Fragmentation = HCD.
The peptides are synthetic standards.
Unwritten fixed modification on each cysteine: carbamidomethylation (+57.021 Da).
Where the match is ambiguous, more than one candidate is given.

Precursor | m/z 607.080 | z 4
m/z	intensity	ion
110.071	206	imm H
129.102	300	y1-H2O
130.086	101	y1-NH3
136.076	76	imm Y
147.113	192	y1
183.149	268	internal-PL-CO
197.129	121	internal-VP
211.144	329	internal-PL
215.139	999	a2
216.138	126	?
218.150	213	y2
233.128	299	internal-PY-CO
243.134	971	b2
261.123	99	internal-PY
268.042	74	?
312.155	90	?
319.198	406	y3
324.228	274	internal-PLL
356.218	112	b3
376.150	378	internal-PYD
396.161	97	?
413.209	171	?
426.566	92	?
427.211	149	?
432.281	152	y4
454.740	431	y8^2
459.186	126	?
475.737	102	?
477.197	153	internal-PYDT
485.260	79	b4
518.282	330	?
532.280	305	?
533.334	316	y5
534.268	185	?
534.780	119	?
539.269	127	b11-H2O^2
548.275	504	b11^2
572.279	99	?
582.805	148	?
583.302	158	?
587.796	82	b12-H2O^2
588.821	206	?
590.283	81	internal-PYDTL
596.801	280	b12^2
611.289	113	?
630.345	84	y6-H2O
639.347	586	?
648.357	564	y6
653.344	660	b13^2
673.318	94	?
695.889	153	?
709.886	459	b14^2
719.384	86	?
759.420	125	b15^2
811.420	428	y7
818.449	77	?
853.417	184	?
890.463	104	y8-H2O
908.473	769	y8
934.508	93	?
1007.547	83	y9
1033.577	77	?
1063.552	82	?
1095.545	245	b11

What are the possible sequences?
LELESKGGGSHPLLVPYDTLTAK [0.99]